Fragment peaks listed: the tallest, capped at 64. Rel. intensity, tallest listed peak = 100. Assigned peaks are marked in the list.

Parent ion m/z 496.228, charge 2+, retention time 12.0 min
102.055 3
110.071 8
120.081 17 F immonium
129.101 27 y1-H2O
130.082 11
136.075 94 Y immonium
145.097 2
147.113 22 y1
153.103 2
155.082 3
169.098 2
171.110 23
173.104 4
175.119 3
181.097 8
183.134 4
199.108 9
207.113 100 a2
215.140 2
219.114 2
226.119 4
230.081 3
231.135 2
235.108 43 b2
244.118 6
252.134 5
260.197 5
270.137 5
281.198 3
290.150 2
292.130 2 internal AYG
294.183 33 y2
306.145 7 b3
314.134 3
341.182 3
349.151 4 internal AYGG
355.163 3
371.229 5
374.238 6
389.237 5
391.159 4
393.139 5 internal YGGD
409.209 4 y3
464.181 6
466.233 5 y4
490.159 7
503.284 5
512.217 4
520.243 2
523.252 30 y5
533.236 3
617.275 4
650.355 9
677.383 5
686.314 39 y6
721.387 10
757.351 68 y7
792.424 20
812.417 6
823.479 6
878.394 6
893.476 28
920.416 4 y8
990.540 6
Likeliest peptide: AYAYGGDFK (very high)
Formula: C47H62N10O14
Backbone bonds with an ion: 8 of 8
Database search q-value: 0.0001
Precursor neutral mass: 990.441 Da
Order not shown by the fragments: none

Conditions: The protease used was trypsin.